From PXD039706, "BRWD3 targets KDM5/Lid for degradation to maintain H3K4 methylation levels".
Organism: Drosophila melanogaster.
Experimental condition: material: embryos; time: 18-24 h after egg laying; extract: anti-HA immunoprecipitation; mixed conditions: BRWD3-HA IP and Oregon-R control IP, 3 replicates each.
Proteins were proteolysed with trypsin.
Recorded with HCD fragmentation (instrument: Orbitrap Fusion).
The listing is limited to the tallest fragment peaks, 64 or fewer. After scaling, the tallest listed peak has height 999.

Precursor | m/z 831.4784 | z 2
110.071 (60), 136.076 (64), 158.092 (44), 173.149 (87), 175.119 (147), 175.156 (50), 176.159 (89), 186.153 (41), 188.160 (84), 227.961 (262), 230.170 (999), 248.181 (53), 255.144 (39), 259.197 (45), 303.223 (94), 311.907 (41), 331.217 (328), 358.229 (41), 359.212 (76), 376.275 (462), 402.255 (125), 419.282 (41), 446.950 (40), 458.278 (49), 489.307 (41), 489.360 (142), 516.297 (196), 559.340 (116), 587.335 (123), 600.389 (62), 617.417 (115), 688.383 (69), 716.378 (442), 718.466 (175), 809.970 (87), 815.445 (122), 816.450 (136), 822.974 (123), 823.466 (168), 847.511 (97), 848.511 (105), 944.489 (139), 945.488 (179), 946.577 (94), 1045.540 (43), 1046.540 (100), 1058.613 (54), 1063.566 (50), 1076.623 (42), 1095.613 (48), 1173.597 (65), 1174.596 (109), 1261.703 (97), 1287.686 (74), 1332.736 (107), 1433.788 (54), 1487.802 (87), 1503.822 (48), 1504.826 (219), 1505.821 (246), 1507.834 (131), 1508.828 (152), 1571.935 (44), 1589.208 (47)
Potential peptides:
- [TMT6plex]-TANAEVETQLK[TMT6plex], confident, 99%
Formula: C66[13C]8H126N16[15N]2O24 | Monoisotopic mass: 1660.9401 Da | Explained intensity: 52% | Bond coverage: 10 of 10 | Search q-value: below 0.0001 | Organism: Drosophila melanogaster | Residues whose order the peaks leave open: none
Assigned peaks: whole tag = 230.170, a1 = 303.223, b1 = 331.217, y1 = 376.275, b2 = 402.255, y2 = 489.360, b3 = 516.297, a4 = 559.340, b4 = 587.335, y3-NH3 = 600.389, y3 = 617.417, a5 = 688.383, b5 = 716.378, y4 = 718.466, b6 = 815.445, y5 = 847.511, y5 13C = 848.511, b7 = 944.489, y6 = 946.577, b8 = 1045.540, b9 = 1173.597